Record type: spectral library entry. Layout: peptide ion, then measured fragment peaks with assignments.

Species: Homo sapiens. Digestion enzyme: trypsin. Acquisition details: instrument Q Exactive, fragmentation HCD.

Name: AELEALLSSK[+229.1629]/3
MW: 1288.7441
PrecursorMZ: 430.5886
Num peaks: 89
143.0811 1
147.0764 4 SS-28 internal
155.0814 11
157.1335 6 AL-28 internal
159.0762 2
173.0920 27 a(2)
173.1284 2
175.0714 1 SS internal
183.0763 2 b(2)-18
183.1128 1
185.1283 11 AL internal
186.1124 13
197.1284 7
199.1804 2
201.0871 38 b(2)
214.1073 10
215.1389 12 EL-28 internal
225.1232 6 EL-18 internal
226.1182 1
227.1018 2
230.1700 25 cleaved tag
232.1577 1 y(2)^2
241.1546 7
243.1338 27 EL internal
248.1806 2
256.1655 2
268.1641 1
269.1251 2
269.1491 13
272.1238 4
286.1752 1 a(3)
296.1609 6 b(3)-18
297.1446 11
302.0819 1
314.1710 40 b(3)
324.1555 2
326.1710 2
330.1292 1
331.2523 1
340.1864 5
344.9769 1
354.1653 16 ELE-18 internal
355.1626 1
357.2137 2
359.2511 1 y(1)-17
372.1766 2 ELE internal
373.5553 1
375.2723 5
376.2754 100 y(1)
382.2100 2
382.2339 5
383.1559 2
385.2075 7
385.8695 1
398.1899 2
399.2607 1
401.1666 5
425.2030 4 b(4)-18
426.8322 1
427.2572 2 LEAL internal
433.2967 5
443.2135 9 b(4)
445.2970 2 y(2)-18
451.2312 1
463.3076 57 y(2)
469.2299 5
473.2915 2
486.2538 2 a(5)
489.3588 12
494.3938 1
496.2398 2 b(5)-18
498.2896 2
507.6839 1
511.2760 4
514.2503 7 b(5)
514.3182 15
532.3292 5 y(3)-18
546.3805 27
549.3378 2
550.3398 87 y(3)
560.3235 6
582.3156 2
645.4132 5 y(4)-18
647.4304 6
663.4228 13 y(4)
714.0099 1
717.5109 2
765.9883 1
969.9935 1
Conf.: 0.99